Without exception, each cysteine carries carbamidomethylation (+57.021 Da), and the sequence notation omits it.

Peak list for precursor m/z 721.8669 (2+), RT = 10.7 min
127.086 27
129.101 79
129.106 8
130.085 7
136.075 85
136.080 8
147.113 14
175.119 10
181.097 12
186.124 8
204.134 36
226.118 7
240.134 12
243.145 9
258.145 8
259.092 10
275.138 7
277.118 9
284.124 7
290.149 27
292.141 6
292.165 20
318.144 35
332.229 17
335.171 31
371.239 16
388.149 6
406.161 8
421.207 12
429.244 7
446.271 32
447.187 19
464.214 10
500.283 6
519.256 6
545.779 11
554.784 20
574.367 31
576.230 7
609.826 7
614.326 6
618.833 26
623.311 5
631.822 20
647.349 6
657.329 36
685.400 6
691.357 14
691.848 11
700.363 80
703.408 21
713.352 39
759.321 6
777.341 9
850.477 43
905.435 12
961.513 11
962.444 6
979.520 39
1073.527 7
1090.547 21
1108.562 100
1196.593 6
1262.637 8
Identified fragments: 147.11 = y1; 204.13 = y2; 332.23 = y3; 446.27 = y4; 574.37 = y5; 703.41 = y6; 850.48 = y7; 979.52 = y8; 1108.56 = y9; 554.78 = y9²⁺; 618.83 = y10²⁺; 335.17 = b2; 464.21 = b3; 129.10 = y1-H2O; 130.09 = y1-NH3; 186.12 = y2-H2O; 429.24 = y4-NH3; 685.40 = y6-H2O; 961.51 = y8-H2O; 1090.55 = y9-H2O; 545.78 = y9-H2O²⁺; 609.83 = y10-H2O²⁺; 318.14 = b2-NH3; 447.19 = b3-NH3; 576.23 = b4-NH3; 713.35 = p-NH3²⁺; 240.13 = KE-H2O internal; 243.15 = KN internal; 258.15 = KE internal; 259.09 = EE internal; 277.12 = EF internal; 371.24 = KNK internal; 388.15 = EEF-H2O internal; 406.16 = EEF internal; 500.28 = EKNK internal; 519.26 = FEKN internal; 136.08 = Imm-Y
Top candidate: [Carbamyl]-YKEEFEKNKGK (almost certain, 99%)
Chemical formula: C64H99N17O21
Monoisotopic mass: 1441.7201 Da
Error: -0.6 ppm
Explained intensity: 69%
Protein's organism: Homo sapiens
Stretches of unproven order: none

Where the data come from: Taxonomy: Homo sapiens. Experimental condition: clinical group: histologically normal; time: adult; material: natural killer cells; extract: basic reversed-phase peptide fractionation; method: basic reversed-phase fractionation, LTQ Orbitrap Elite; fraction: 15. The peptides come from proteins digested with trypsin. These are HCD spectra.